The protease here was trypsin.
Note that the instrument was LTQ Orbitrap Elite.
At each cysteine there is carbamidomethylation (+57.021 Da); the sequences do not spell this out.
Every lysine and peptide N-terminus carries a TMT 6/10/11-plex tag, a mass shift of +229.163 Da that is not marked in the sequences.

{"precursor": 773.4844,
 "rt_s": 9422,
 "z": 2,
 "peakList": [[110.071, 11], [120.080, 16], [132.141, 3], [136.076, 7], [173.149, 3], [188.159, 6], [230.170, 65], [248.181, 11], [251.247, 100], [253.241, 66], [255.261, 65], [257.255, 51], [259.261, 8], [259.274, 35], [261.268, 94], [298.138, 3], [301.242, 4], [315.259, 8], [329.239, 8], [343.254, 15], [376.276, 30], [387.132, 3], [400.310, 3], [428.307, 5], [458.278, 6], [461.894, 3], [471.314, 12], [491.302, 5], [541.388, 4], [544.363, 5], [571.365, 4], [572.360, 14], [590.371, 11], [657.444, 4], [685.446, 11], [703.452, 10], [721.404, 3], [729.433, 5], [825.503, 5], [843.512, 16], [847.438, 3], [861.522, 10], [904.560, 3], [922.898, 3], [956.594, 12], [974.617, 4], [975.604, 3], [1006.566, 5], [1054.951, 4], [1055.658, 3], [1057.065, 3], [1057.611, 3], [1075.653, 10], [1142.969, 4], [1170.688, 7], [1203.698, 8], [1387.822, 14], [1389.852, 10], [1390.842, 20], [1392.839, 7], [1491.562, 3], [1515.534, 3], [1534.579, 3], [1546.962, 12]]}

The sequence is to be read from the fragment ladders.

The precursor sits at m/z 773.4844 with charge 2+, so the neutral mass is 1544.954 Da.

y ladder from the C-terminus, baseline water + proton = 19.018:
y1 376.276: +357.258 = K(+229.16)
y2 491.302: +115.026 = D
y3 590.371: +99.069 = V
y4 703.452: +113.081 = L/I
y6 861.522: +158.070 = a gap that fits A + S, or G + T (order open)
y7 974.617: +113.095 = L/I
y8 1075.653: +101.036 = T
Gap between the last y ion and the whole peptide (MH+): 470.31 = a gap that fits L/I + Q, after taking off the terminal +229.16 (order open)

Starting from a proton (1.007), the b series reads from the N-terminus:
b1 343.254: +342.247 = L/I with the terminal +229.16
b2 471.314: +128.060 = Q
b3 572.360: +101.046 = T
b4 685.446: +113.086 = L/I
b6 843.512: +158.066 = a gap that fits A + S, or G + T (order open)
b7 956.594: +113.082 = L/I
b8 1055.658: +99.064 = V
b9 1170.688: +115.030 = D
Final b -> MH+ less water: 357.26 = K(+229.16)

Combined: LQTL[158.066 Da]LVDK. These steps give only the mass of each gap. Mass does not tell L from I, so L stands for either.

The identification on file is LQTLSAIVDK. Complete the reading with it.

The gap of 158.066 is SA, calculated 158.069.
The peptide's calculated mass is 1544.954 Da.

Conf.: 0.99
Assigned peaks:
* 376.276 = y1
* 491.302 = y2
* 590.371 = y3
* 703.452 = y4
* 861.522 = y6
* 974.617 = y7
* 1075.653 = y8
* 343.254 = b1
* 471.314 = b2
* 572.360 = b3
* 685.446 = b4
* 843.512 = b6
* 956.594 = b7
* 1055.658 = b8
* 1170.688 = b9
* 825.503 = b6-H2O
* 315.259 = a1
* 544.363 = a3
* 657.444 = a4
* 230.170 = intact tag